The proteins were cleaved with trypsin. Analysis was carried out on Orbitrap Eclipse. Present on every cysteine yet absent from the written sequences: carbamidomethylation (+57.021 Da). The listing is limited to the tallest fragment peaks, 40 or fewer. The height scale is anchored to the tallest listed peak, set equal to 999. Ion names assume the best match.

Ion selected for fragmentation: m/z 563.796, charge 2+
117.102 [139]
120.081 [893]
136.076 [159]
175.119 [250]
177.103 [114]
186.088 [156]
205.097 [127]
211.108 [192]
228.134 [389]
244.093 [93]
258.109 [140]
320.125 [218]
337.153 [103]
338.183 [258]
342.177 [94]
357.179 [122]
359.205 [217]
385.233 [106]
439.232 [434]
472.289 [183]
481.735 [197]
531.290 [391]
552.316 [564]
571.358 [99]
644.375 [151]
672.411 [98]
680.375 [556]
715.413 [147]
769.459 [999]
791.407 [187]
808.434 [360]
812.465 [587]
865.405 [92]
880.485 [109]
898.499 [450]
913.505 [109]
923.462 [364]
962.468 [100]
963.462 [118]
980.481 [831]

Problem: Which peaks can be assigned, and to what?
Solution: {"y1": 175.119, "y5": 531.290, "y6": 644.375, "y7": 715.413, "y8": 812.465, "b2": 186.088}

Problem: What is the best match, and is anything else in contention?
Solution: ANEPAIGAIDR
How sure: 99%
Alternative assignments: none found
Likely also present: VQEPTVLPSR, charge 2, m/z 563.32; its peaks: b2 228.134, b3 357.179, y3 359.205, y4 472.289, y5 571.358, y7 769.459, y8 898.499